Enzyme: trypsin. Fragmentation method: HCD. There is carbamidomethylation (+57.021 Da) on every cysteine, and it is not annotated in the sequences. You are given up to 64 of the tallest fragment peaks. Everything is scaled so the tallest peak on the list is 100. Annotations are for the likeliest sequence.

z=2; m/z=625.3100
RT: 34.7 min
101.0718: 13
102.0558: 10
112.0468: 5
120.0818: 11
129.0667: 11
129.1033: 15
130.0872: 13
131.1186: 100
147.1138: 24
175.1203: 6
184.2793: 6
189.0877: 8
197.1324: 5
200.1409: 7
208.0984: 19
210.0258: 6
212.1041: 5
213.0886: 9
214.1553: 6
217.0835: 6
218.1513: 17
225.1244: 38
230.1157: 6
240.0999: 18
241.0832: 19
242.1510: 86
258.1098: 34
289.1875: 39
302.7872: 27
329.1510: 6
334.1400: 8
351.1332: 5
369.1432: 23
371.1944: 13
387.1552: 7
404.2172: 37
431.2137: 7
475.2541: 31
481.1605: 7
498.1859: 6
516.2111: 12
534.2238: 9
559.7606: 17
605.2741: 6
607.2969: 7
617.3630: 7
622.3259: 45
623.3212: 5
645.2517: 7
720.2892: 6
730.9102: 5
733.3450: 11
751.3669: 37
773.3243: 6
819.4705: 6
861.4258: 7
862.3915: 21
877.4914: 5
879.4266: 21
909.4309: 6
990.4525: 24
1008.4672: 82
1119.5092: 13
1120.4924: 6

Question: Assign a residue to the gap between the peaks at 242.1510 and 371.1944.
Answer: gap=129.0434; residue=glutamate (E); residue mass=129.0426

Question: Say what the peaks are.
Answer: y1 = 147.1138, y2 = 218.1513, y3 = 289.1875, y4 = 404.2172, y5 = 475.2541, y6 = 622.3259, y7 = 751.3669, y8 = 879.4266, y9 = 1008.4672, b2 = 242.1510, b3 = 371.1944, y1-H2O = 129.1033, y1-NH3 = 130.0872, y2-H2O = 200.1409, y8-NH3 = 862.3915, y8-H2O++ = 431.2137, y9-H2O = 990.4525, y10-NH3 = 1119.5092, y10-H2O++ = 559.7606, b2-NH3 = 225.1244, a2 = 214.1553, int(QE-CO) = 230.1157, int(QE-H2O) = 240.0999, int(QE) = 258.1098, int(FAD) = 334.1400, int(EQE-H2O) = 369.1432, int(EQE) = 387.1552, int(EQEF) = 534.2238, imm(Q) = 101.0718, imm(E) = 102.0558, imm(F) = 120.0818

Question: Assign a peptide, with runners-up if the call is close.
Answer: LQEQEFADAAK
Probability: 99%

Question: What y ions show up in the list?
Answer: y1, y2, y3, y4, y5, y6, y7, y8 and y9.